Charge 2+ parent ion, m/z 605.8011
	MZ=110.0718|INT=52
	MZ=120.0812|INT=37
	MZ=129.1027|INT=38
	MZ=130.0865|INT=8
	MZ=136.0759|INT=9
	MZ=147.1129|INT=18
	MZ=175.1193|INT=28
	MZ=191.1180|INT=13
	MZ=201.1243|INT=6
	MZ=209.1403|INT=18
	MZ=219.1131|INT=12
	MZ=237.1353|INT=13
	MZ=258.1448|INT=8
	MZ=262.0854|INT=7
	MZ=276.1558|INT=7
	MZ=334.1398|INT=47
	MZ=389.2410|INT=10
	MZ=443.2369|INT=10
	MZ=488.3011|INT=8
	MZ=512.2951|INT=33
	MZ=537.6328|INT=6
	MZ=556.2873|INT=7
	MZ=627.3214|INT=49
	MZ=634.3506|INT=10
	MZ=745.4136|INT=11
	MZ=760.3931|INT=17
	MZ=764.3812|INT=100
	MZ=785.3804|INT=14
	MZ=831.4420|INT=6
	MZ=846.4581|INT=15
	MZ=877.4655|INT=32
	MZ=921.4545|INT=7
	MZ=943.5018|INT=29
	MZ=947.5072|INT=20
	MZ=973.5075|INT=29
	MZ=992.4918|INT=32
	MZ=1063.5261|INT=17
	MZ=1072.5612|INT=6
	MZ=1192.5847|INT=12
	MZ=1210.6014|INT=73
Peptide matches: {"FADLHDTHVR": 0.99}
Molecular formula: C53H79N17O16
Monoisotopic mass: 1209.5891 Da
Mass error: -1.2 ppm
Share of listed intensity explained: 64%
Bonds covered: 7 of 9
Source protein: Acetyl-CoA carboxylase, putative (Tb08.10K10.720, Q57YR7)
Observed mass: 1209.588 Da
Interpreted peaks:
110.0718 imm(H)
120.0812 imm(F)
175.1193 y1
191.1180 a2
209.1403 internal HV-28
219.1131 b2
237.1353 internal HV
334.1398 b3
512.2951 y4
627.3214 y5
764.3812 y6
877.4655 y7
992.4918 y8
1063.5261 y9
1210.6014 p

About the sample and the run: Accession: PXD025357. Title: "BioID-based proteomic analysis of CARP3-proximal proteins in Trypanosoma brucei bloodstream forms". The sample analysed here came from Trypanosoma brucei. The study asks which proteins lie close to the flagellar tip protein CARP3, which is needed for social motility and tsetse fly salivary gland colonization in Trypanosoma brucei. Sample conditions: material: cells; time: bloodstream form. Peptides were produced with trypsin as the protease. MS/MS acquired on Q Exactive. Fragment peaks have been charge-reduced to 1+ wherever their charge could be determined.